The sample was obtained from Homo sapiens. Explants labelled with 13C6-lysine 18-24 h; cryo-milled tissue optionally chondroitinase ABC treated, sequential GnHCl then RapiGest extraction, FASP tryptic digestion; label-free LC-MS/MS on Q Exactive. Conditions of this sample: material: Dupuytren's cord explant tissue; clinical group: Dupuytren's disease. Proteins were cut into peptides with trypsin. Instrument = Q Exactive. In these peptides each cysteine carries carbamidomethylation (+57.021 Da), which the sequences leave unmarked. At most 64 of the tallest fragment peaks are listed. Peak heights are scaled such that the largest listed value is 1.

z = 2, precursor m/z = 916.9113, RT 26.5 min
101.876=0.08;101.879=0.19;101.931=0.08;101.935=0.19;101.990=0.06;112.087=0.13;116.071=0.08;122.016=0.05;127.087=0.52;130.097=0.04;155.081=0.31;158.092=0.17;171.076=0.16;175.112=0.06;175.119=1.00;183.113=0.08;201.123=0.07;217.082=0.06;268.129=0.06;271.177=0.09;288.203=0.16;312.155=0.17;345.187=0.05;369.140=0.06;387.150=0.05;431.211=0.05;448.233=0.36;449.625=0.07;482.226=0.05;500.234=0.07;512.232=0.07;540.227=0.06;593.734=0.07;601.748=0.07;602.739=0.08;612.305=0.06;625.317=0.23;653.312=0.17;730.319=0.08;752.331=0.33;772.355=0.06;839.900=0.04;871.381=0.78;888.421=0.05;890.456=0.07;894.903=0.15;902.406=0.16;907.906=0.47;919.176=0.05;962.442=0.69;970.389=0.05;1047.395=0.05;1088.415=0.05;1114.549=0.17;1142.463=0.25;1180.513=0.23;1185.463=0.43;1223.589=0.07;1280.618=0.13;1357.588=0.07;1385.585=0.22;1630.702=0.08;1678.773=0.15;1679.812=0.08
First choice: ISETSLPPDMYECLR and a sodium ion in place of a proton (+21.982 Da), position not fixed by the fragments
Estimated probability: 90%
Source protein: Lumican (LUM, P51884); Position in protein: 316-330; Taxon: Homo sapiens; Observed mass: 1831.808 Da
Explained peaks:
101.876=0.08 <?>;101.879=0.19 <?>;101.931=0.08 <?>;101.935=0.19 <?>;101.990=0.06 <?>;112.087=0.13 <imm R-NH3>;116.071=0.08 <?>;122.016=0.05 <?>;127.087=0.52 <?>;130.097=0.04 <?>;155.081=0.31 <?>;158.092=0.17 <y1-NH3>;171.076=0.16 <?>;175.112=0.06 <?>;175.119=1.00 <y1>;183.113=0.08 <b2-H2O>;201.123=0.07 <b2>;217.082=0.06 <?>;268.129=0.06 <?>;271.177=0.09 <y2-NH3>;288.203=0.16 <y2>;312.155=0.17 <?>;345.187=0.05 <?>;369.140=0.06 <?>;387.150=0.05 <?>;431.211=0.05 <y3-NH3>;448.233=0.36 <y3>;449.625=0.07 <?>;482.226=0.05 <?>;500.234=0.07 <?>;512.232=0.07 <a5>;540.227=0.06 <b5>;593.734=0.07 <?>;601.748=0.07 <?>;602.739=0.08 <?>;612.305=0.06 <?>;625.317=0.23 <a6>;653.312=0.17 <b6>;730.319=0.08 <?>;752.331=0.33 <?>;772.355=0.06 <?>;839.900=0.04 <?>;871.381=0.78 <y6>;888.421=0.05 <?>;890.456=0.07 <?>;894.903=0.15 <?>;902.406=0.16 <?>;907.906=0.47 <precursor-H2O^2>;919.176=0.05 <?>;962.442=0.69 <b9>;970.389=0.05 <?>;1047.395=0.05 <?>;1088.415=0.05 <?>;1114.549=0.17 <?>;1142.463=0.25 <?>;1180.513=0.23 <y9>;1185.463=0.43 <?>;1223.589=0.07 <?>;1280.618=0.13 <?>;1357.588=0.07 <a12>;1385.585=0.22 <b12>;1630.702=0.08 <?>;1678.773=0.15 <?>;1679.812=0.08 <?>